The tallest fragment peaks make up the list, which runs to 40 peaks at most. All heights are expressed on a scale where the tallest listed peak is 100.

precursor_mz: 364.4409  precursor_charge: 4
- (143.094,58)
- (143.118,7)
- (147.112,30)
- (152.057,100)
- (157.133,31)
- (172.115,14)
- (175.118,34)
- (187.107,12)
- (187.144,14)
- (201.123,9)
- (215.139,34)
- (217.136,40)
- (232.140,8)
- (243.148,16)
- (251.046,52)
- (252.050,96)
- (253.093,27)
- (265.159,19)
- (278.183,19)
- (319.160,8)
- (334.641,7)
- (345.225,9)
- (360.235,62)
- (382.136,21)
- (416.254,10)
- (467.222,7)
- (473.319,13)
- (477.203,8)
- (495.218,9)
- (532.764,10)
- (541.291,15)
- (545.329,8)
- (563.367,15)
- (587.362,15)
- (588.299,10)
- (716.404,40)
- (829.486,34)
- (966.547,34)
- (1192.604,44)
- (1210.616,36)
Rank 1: MLEDHIENLGRK (0.99)
Modifications: none; Chemical formula: C61H103N19O20S; Monoisotopic mass: 1453.7347 Da; Matched intensity: 38%; From protein: WW domain-containing protein (tcer-1, Q95PX7); Protein positions: 887-898; Measured neutral mass: 1453.734 Da
What each peak is: y1 147.112 | a2 217.136 | y3 360.235 | EDH internal 382.136 | y4 473.319 | LEDH internal 495.218 | y9(2+) 541.291 | y5 587.362 | y6 716.404 | y7 829.486 | y8 966.547 | y10-18 1192.604 | y10 1210.616

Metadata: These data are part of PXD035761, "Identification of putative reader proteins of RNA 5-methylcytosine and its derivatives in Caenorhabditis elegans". Organism of origin: Caenorhabditis elegans. Sample conditions: material: whole worm lysate, RNA bait pulldown; time: gravid adult; medium: NGM plates with E. coli HB101. The proteins underwent trypsin digestion. What were the spectra measured on? Q Exactive. Note that fragments of known charge are reported as if singly charged.